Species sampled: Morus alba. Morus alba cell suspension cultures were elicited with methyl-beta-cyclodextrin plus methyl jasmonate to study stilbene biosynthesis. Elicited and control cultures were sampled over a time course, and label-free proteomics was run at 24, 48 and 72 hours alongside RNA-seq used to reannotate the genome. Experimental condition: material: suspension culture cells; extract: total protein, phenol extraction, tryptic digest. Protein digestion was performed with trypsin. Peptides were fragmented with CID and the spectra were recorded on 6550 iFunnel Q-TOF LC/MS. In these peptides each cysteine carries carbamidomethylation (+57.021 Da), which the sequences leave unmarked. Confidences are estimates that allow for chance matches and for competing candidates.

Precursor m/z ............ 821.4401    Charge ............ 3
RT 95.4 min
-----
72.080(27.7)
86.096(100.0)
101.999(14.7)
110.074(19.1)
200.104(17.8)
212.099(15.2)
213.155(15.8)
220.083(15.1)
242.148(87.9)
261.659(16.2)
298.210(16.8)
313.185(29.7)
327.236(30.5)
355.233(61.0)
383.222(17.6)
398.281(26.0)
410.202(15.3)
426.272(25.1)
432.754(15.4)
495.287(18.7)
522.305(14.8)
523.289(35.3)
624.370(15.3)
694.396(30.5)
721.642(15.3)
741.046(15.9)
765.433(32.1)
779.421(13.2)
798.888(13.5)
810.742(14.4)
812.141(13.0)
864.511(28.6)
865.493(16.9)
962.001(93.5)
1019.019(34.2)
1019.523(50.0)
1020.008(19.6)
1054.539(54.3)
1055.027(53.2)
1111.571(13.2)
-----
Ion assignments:
522.305	y_4
261.659	y_4(2+)
694.396	y_6
765.433	y_7
383.222	y_7(2+)
864.511	y_8
432.754	y_8(2+)
962.001	y_17(2+)
1019.019	y_18(2+)
1054.539	y_19(2+)
242.148	b_3
355.233	b_4
426.272	b_5
523.289	b_6-NH3
327.236	a_4
298.210	internal ALI
72.080	V immonium
86.096	L/I immonium
110.074	H immonium
1019.523	y_18(2+)+i
Hits:
  GALIANPNCSTIICLVAATPLHR (0.90)
Mods: only the fixed ones; Elemental formula: C106H180N32O31S2; Calculated mass: 2461.2934 Da; Error: +2.1 ppm; Backbone bonds with an ion: 8 of 22; Protein match: aspartate-semialdehyde dehydrogenase (L484_005522, W9R0S2); Location: 163-185; Measured neutral mass: 2461.298 Da; Order not fixed by the main ion series: G1-L3, P7-L15, A18-T19, P20-R23